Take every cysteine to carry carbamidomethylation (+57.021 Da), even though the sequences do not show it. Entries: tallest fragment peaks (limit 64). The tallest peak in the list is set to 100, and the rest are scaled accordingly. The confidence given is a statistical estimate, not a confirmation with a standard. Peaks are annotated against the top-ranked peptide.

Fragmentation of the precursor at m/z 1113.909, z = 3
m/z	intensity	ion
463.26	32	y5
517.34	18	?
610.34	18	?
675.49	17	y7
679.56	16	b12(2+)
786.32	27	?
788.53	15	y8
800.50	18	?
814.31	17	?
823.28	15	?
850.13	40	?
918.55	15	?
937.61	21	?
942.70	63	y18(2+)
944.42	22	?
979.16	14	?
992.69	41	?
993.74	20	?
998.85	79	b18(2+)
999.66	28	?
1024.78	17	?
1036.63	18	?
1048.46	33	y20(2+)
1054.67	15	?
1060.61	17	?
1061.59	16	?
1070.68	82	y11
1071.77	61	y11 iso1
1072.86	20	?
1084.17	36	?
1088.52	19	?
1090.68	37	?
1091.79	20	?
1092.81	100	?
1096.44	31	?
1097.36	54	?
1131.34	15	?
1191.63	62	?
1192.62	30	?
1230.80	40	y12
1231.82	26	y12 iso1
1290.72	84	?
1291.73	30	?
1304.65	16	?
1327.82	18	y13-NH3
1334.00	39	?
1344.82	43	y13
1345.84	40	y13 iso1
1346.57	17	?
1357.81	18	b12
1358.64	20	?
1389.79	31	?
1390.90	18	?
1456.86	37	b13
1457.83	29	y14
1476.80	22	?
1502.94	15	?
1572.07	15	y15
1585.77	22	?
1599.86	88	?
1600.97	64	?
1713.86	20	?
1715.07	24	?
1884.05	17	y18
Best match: [Carbamyl]-QVTDKVTEEGNLVQLANLNCPGQIVISGTAK
Estimated confidence: 15%
Could also be: QVTDK[Carbamyl]VTEEGNLVQLANLNCPGQIVISGTAK - 10%
Localization is not certain.
Neutral mass: 3338.705 Da

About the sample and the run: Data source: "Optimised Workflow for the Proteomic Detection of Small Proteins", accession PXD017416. In terms of species, the sample is from Bacillus subtilis subsp. subtilis str. 168. Recorded for this sample: strain: 168 trp+; material: cells; extract: Lys-C digest; method: LTQ Orbitrap Elite, CID. Spectra were acquired by CID fragmentation. Fragment masses are of low resolution, good to about 0.5 m/z.